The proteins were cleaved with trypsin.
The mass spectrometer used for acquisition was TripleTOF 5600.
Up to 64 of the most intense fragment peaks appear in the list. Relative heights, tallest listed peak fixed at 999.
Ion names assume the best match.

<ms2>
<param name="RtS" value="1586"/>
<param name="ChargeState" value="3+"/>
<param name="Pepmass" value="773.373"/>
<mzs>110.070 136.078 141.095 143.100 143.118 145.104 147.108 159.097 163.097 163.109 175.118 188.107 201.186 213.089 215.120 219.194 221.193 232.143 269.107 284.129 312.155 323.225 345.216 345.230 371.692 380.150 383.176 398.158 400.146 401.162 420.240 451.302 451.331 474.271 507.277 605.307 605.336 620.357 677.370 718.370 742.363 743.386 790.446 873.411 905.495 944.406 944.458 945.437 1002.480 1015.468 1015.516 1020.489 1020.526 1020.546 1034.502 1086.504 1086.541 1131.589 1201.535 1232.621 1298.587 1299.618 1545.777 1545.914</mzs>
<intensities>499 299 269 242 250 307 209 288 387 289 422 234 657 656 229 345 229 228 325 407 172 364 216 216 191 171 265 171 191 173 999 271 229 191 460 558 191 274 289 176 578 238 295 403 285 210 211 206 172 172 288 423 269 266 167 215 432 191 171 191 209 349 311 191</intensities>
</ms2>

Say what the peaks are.
y1 at 175.12, y2 at 232.14, y3 at 345.23, y4 at 474.27, y5 at 605.31, y6 at 742.36, y6++ at 371.69, y7 at 873.41, y8 at 944.46, y9 at 1015.47, y10 at 1086.50, y11 at 1201.54, y12 at 1298.59, b1 at 420.24, b2 at 507.28, b3 at 620.36, b4 at 677.37, b5 at 790.45, b6 at 905.50, b7 at 1020.53, internal-MHM at 400.15, immonium H at 110.07

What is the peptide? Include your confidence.
(+304.21)-N(+0.98)SIGIDDPDAAAMHMEIGR
Conf.: 99%

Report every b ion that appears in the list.
b1, b2, b3, b4, b5, b6 and b7.